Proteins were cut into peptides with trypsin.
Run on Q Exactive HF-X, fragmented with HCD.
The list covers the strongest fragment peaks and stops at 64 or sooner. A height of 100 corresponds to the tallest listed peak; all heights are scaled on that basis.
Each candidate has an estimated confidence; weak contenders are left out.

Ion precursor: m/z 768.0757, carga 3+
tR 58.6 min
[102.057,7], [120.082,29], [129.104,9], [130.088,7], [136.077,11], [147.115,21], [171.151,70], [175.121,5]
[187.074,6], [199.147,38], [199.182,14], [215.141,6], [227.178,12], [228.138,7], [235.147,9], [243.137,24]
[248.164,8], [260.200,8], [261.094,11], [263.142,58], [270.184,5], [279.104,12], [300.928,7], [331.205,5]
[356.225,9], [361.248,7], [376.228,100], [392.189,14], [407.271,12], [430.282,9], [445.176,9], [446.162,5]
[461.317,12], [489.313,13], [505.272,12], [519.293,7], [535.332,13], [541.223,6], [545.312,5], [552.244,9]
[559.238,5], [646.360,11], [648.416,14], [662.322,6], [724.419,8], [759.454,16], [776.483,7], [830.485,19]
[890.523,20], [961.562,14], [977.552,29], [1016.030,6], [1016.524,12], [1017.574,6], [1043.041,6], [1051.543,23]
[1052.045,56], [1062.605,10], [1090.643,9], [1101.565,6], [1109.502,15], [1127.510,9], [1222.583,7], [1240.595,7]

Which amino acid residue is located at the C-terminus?
The residue is lysine (K).

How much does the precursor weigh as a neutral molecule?
By the relation M = (m/z − 1.00728) × 3, M is 2301.205 Da.

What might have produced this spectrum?
1) EGFEILHADDLTANQIQFLK, 99%

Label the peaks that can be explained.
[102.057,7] [a_1], [120.082,29] [Imm-F], [129.104,9] [y_1-H2O], [130.088,7] [y_1-NH3], [136.077,11] [?], [147.115,21] [y_1], [171.151,70] [?], [175.121,5] [?]
[187.074,6] [b_2], [199.147,38] [?], [199.182,14] [?], [215.141,6] [?], [227.178,12] [?], [228.138,7] [?], [235.147,9] [?], [243.137,24] [?]
[248.164,8] [?], [260.200,8] [y_2], [261.094,11] [?], [263.142,58] [?], [270.184,5] [?], [279.104,12] [?], [300.928,7] [?], [331.205,5] [?]
[356.225,9] [int(EIL)], [361.248,7] [?], [376.228,100] [?], [392.189,14] [?], [407.271,12] [y_3], [430.282,9] [?], [445.176,9] [b_4-H2O], [446.162,5] [?]
[461.317,12] [?], [489.313,13] [?], [505.272,12] [?], [519.293,7] [?], [535.332,13] [y_4], [541.223,6] [?], [545.312,5] [?], [552.244,9] [?]
[559.238,5] [?], [646.360,11] [?], [648.416,14] [y_5], [662.322,6] [b_12-H2O^2], [724.419,8] [?], [759.454,16] [y_6-NH3], [776.483,7] [y_6], [830.485,19] [?]
[890.523,20] [y_7], [961.562,14] [y_8], [977.552,29] [?], [1016.030,6] [?], [1016.524,12] [?], [1017.574,6] [?], [1043.041,6] [?], [1051.543,23] [?]
[1052.045,56] [?], [1062.605,10] [y_9], [1090.643,9] [?], [1101.565,6] [?], [1109.502,15] [b_10-H2O], [1127.510,9] [b_10], [1222.583,7] [b_11-H2O], [1240.595,7] [b_11]